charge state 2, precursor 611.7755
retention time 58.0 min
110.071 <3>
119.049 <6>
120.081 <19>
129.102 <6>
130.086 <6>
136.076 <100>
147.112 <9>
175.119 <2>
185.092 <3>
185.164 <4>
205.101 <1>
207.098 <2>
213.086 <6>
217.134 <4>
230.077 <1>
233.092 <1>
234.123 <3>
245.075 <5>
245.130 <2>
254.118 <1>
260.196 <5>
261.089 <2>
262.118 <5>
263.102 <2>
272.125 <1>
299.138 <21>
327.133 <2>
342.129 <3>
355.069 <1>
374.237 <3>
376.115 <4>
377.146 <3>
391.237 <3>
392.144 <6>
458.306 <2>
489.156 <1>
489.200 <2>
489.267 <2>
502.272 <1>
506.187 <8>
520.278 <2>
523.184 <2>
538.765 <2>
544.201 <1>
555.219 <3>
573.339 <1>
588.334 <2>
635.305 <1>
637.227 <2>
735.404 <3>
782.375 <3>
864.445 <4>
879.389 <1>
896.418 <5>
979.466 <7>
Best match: YYNFDEMIK
Match confidence: 99%
Chemical formula: C57H79N11O17S
Calculated mass: 1221.5376 Da
Precursor mass error: -1.0 ppm
Matched intensity: 74%
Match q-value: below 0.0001
Source protein: Conjugal transfer protein (HMPREF9195_01174, A0AA87NQM9)
Protein positions: 65-73
Order taken from the database: none
Annotation: imm. F = 120.081 | y1-H2O = 129.102 | y1-NH3 = 130.086 | imm. Y = 136.076 | y1 = 147.112 | int NF-CO = 234.123 | int DE = 245.075 | y2 = 260.196 | int EM = 261.089 | int NF = 262.118 | int FD = 263.102 | a2 = 299.138 | b2 = 327.133 | int DEM = 376.115 | int NFD = 377.146 | y3 = 391.237 | int FDE = 392.144 | y4-H2O = 502.272 | int NFDE = 506.187 | y4 = 520.278 | int FDEM = 523.184 | y5 = 635.305 | y6 = 782.375 | y7-NH3 = 879.389 | y7 = 896.418
Probable second peptide in the scan: FPDEFVDNLK/2 at m/z 612.30, with b2 = 245.130 | y3 = 374.237 | b4 = 489.200 | y4 = 489.267 | y5 = 588.334 | y6 = 735.404 | y7 = 864.445 | y8 = 979.466

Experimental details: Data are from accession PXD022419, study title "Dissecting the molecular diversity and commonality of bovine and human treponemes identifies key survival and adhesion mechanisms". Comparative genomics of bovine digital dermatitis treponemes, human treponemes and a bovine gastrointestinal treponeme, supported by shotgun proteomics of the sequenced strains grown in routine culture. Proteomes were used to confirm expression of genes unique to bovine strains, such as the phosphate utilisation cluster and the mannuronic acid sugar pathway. Proteins were subjected to digestion with trypsin. Data were collected on Q Exactive.